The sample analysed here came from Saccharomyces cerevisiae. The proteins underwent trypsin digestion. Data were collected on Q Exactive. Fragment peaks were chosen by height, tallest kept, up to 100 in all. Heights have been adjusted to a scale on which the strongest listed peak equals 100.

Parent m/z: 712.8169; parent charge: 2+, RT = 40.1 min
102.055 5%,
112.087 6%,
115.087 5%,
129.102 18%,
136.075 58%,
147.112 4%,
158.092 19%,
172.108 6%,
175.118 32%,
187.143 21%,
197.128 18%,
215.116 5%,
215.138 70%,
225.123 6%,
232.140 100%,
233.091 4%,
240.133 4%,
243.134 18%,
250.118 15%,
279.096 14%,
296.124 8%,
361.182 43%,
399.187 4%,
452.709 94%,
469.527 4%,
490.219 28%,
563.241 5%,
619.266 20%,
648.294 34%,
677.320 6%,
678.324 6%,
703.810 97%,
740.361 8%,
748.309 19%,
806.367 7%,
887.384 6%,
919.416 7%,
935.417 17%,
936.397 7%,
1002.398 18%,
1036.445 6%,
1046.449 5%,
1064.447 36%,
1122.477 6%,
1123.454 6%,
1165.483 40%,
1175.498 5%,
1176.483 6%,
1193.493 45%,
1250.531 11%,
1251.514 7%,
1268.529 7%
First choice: EIYDREEEEGR - 99%
Molecular formula: C58H89N17O25; Precursor error: -1.6 ppm; Matched intensity: 74%; Cleavages seen: 9 of 10; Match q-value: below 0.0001; Protein: Dicarboxylic amino acid permease (DIP5, P53388); Protein positions: 569-579; Organism: Saccharomyces cerevisiae; Observed mass: 1423.619 Da
What each peak is:
102.06	a1
112.09	R-NH3 immonium
136.08	Y immonium
158.09	y1-NH3
175.12	y1
215.12	y2-NH3
215.14	a2
225.12	b2-H2O
232.14	y2
243.13	b2
279.10	int YD
361.18	y3
452.71	y7++
490.22	y4
619.27	y5
648.29	y10++
677.32	b5
703.81	precursor-H2O++
748.31	y6
806.37	b6
887.38	y7-NH3
1046.45	b8-H2O
1064.45	b8
1193.49	b9